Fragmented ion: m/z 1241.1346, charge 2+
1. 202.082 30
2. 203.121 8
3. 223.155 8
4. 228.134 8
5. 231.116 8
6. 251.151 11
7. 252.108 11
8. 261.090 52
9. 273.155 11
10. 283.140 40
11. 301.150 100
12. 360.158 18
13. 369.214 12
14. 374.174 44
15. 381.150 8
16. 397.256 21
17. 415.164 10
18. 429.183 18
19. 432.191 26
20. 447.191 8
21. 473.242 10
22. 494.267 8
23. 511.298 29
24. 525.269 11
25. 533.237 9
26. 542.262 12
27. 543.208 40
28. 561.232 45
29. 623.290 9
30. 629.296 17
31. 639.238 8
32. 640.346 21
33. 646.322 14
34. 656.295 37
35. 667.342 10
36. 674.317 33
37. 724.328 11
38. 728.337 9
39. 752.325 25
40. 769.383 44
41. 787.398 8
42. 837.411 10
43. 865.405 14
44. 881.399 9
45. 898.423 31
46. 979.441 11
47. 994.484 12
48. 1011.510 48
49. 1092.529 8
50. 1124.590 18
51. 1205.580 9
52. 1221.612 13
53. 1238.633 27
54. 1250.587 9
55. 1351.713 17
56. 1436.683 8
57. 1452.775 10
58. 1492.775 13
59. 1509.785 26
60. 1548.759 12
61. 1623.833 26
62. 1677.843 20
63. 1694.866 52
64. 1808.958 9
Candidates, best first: {"NSVMELIANGTLNILEEENHIK": 0.99}
Modifications: none | Formula: C106H177N29O37S | Monoisotopic mass: 2480.2581 Da | Error: -1.4 ppm | Matched intensity: 76% | Bond coverage: 18 of 21 | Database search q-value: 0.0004 | Observed mass: 2480.255 Da
Ion assignments: 301.15 [b3]; 1694.87 [y15]; 261.09 [int. ME]; 1011.51 [y8]; 561.23 [b5]; 374.17 [int. MEL]; 769.38 [y6]; 283.14 [b3-H2O]; 674.32 [b6]; 898.42 [y7]; 202.08 [b2]; 511.30 [y4]; 1238.63 [y10]; 1509.79 [y13]; 1623.83 [y14]; 432.19 [b4]; 397.26 [y3]; 640.35 [y5]; 1677.84 [y15-NH3]; 360.16 [int. VME]; 1124.59 [y9]; 1351.71 [y11]; 646.32 [a6]; 1492.78 [y13-NH3]; 1221.61 [y10-NH3]; 994.48 [y8-NH3]; 251.15 [int. HI]; 252.11 [int. NH]; 273.16 [a3]; 1452.78 [y12]; 415.16 [b4-NH3]; 473.24 [int. VMEL]; 881.40 [y7-NH3]; 533.24 [a5]; 231.12 [int. VM]; 494.27 [y4-NH3]; 787.40 [b7]; 381.15 [int. ENH]; 203.12 [int. VM-CO]; 223.16 [int. HI-CO]; 228.13 [int. LN]; 447.19 [int. SVME]

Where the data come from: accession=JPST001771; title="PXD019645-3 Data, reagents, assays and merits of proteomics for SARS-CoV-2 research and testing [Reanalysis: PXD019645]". Experimental condition: material: cells. Proteolysis: trypsin. The measurements were made on Orbitrap Fusion Lumos.